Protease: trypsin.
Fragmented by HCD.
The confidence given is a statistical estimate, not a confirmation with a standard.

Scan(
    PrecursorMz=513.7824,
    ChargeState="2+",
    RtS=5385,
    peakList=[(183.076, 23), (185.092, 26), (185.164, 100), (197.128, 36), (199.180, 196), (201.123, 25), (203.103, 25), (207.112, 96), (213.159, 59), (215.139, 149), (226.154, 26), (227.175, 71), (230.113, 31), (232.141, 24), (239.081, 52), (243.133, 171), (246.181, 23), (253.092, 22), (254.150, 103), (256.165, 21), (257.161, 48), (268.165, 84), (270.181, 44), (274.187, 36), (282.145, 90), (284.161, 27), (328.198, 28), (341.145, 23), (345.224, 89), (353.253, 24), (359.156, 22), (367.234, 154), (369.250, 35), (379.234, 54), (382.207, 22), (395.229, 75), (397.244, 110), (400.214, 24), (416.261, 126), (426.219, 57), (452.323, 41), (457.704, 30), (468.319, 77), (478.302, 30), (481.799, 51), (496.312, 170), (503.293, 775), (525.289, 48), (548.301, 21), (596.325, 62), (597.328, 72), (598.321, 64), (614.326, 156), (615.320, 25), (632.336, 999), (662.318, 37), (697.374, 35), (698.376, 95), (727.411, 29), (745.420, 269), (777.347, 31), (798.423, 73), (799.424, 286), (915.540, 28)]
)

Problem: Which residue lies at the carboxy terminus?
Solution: Residue: arginine (R).

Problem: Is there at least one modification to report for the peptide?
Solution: Yes. To report: cyclisation to pyroglutamate on the N-terminus.

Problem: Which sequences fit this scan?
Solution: {"[Gln->pyro-Glu]-QAVIESAAVR": "high, 99%"}

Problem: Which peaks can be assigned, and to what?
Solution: {"y6": 632.336, "y5": 503.293, "y7": 745.420, "IE internal": 243.133, "y6-H2O": 614.326, "a4": 367.234, "IE-CO internal": 215.139, "y4": 416.261, "a3": 254.150, "VI-CO internal": 185.164, "b3": 282.145, "y3": 345.224, "b4": 395.229, "VI internal": 213.159, "y2-NH3": 257.161, "y2": 274.187, "SAA internal": 230.113, "y7-H2O": 727.411, "y3-NH3": 328.198, "b2": 183.076, "ESAA internal": 359.156}

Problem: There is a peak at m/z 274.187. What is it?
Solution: m/z 274.187: y2, the last 2 residues (VR), charge 1+.

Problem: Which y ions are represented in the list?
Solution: y2, y3, y4, y5, y6 and y7.

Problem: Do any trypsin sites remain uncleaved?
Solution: Zero missed sites.